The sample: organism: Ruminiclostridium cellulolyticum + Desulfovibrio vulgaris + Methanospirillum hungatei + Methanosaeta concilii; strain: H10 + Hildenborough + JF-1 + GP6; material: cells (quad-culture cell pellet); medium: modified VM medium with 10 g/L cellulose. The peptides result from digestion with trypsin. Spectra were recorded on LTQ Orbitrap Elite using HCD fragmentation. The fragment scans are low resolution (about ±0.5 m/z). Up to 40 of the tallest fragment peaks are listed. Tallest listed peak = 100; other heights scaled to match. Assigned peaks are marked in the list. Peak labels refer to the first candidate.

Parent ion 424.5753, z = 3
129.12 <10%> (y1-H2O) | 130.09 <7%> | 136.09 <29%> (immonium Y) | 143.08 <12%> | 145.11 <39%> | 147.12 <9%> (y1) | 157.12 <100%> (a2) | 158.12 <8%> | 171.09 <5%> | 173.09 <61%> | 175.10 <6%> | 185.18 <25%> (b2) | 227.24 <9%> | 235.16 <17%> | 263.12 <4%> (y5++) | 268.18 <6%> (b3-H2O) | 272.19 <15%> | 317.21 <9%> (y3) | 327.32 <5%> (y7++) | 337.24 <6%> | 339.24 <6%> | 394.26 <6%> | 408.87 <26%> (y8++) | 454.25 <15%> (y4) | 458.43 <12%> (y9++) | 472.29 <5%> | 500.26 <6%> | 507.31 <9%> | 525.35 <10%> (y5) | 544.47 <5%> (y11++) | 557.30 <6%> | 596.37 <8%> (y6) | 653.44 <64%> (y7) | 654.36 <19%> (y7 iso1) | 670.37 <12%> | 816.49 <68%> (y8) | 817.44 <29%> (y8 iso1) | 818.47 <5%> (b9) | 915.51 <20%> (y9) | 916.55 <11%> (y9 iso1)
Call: AITAVYGAAHGIK [0.99]
PTMs: none
Formula: C58H94N16O16
Calculated monoisotopic mass: 1270.7034 Da
Error: +0.5 ppm
Intensity explained: 68%
Protein match: Pyrophosphate--fructose 6-phosphate 1-phosphotransferase (pfp, B8I4R1)
Position in protein: 36-48
Taxon: Ruminiclostridium cellulolyticum
Measured neutral mass: 1270.704 Da